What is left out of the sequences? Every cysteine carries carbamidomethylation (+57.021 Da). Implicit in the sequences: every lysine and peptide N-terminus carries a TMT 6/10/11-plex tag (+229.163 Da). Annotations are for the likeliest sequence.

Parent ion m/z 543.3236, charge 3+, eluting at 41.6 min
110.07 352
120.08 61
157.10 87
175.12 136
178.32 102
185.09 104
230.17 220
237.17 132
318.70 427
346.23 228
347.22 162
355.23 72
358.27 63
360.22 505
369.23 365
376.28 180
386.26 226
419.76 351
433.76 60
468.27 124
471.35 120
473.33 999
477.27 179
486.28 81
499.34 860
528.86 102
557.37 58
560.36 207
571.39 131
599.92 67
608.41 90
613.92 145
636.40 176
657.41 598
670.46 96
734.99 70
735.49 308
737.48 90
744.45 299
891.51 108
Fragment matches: 110.07 is imm H, 120.08 is imm F, 157.10 is int. SP-CO, 185.09 is int. SP, 230.17 is tag ion, 237.17 is y_2^2, 318.70 is b_4^2, 358.27 is a_2, 360.22 is b_5-H2O^2, 369.23 is b_5^2, 376.28 is y_1, 386.26 is b_2, 433.76 is b_6-H2O^2, 471.35 is a_3, 473.33 is y_2, 477.27 is b_7-H2O^2, 486.28 is b_7^2, 499.34 is b_3, 560.36 is y_3, 608.41 is a_4, 636.40 is b_4, 657.41 is y_4, 744.45 is y_5, 891.51 is y_6
Putative peptide: GVLHTFSPSPK (prob. 0.99)
PTMs: only the fixed ones
Theoretical neutral mass: 1626.9499 Da
Matched intensity: 74%
Bonds covered: 9 of 10
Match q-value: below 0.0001
From protein: Transcriptional repressor p66-alpha (GATAD2A, Q86YP4)
Protein positions: 540-550
Protein's organism: Homo sapiens
Observed mass: 1626.949 Da
Stretches of unproven order: G1-V2

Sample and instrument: Organism: Homo sapiens. Experimental condition: material: cultured cells. Peptides were generated by digestion with trypsin. MS instrument: Orbitrap Fusion Lumos | fragmentation: HCD.